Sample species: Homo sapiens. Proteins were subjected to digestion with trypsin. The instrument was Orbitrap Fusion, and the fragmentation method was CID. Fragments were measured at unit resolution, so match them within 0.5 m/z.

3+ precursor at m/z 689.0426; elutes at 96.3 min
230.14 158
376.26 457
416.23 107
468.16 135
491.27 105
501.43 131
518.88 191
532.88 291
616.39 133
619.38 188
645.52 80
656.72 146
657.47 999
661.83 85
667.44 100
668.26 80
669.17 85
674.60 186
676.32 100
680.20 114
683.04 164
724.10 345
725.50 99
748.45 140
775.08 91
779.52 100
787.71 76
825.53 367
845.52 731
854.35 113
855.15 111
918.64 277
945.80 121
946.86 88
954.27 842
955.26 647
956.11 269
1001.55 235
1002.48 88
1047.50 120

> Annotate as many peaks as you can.
y1 +K[+229.1629] = 376.26, y2 +D = 491.27, y3 +Q = 619.38, y4 +E = 748.45, y7 +PGV = 1001.55, y7(2+) = 501.43, y10(2+) +YRE = 725.50, y11(2+) +V = 775.08, y12(2+) +T = 825.53, b1 +[+229.1629]-W = 416.23, b3 +TV = 616.39, b6(2+) +YRE = 532.88, b10(2+) = 724.10, b11(2+) +Q = 787.71, b12(2+) +D = 845.52, parent-H2O(3+) = 683.04, y7 iso1 = 1002.48

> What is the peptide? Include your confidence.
{"[+229.1629]-WTVYREPGVEQDK[+229.1629]": "99%"}

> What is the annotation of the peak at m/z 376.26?
m/z 376.26: y1, the last residue (K), charge 1+.

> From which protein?
Discoidin, CUB and LCCL domain-containing protein 2 (DCBLD2, Q96PD2), residues 392 to 404.

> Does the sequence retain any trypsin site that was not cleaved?
The sequence shows 1: after R5.